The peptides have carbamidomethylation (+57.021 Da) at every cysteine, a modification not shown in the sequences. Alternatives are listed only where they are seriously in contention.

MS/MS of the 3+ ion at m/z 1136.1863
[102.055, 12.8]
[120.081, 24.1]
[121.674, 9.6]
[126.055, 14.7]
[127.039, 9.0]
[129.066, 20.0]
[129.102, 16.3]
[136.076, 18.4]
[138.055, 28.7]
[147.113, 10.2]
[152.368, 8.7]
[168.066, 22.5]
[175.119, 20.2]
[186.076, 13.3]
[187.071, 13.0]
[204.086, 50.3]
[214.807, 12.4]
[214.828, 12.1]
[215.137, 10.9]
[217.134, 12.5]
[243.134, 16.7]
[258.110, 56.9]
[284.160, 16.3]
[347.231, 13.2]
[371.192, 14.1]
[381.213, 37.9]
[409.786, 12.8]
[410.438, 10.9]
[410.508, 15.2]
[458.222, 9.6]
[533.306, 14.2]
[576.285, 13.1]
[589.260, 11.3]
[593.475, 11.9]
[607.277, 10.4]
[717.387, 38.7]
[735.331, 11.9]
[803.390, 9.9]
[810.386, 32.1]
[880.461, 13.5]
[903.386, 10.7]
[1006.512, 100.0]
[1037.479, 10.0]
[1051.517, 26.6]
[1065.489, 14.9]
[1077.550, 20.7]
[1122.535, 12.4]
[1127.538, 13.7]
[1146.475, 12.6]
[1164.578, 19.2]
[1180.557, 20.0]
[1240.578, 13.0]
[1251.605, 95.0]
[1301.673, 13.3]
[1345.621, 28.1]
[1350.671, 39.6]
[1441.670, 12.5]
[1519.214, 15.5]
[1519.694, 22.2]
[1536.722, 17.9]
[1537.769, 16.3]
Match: AGELSGSDPDYAMRDLYNSIAEGNYPSWSLK
Certainty: 90%
Other possibilities: none found
Mods: none
Chemical formula: C149H220N38O52S
Intensity explained: 34%
Bonds covered: 14 of 30
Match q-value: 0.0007
Neutral mass: 3405.537 Da
Order not shown by the fragments: A1-G2, G6-D8, P9-A12, M13-I20, G23-N24, P26-S27, S29-L30
Fragment ions: imm. E = 102.055 | b2 = 129.066 | y1-H2O = 129.102 | imm. Y = 136.076 | y1 = 147.113 | b3 = 258.110 | y3 = 347.231 | b4 = 371.192 | b5 = 458.222 | y4 = 533.306 | y6 = 717.387 | y7 = 880.461 | y9 = 1051.517 | y19^2+ = 1122.535 | y10 = 1180.557 | y11 = 1251.605 | y23^2+ = 1345.621

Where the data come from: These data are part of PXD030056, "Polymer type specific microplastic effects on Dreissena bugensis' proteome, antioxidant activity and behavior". The specimen is from Dreissena rostriformis bugensis. Conditions of this sample: material: digestive gland. Protease for the digest: trypsin. The peptides were measured on Q Exactive HF-X.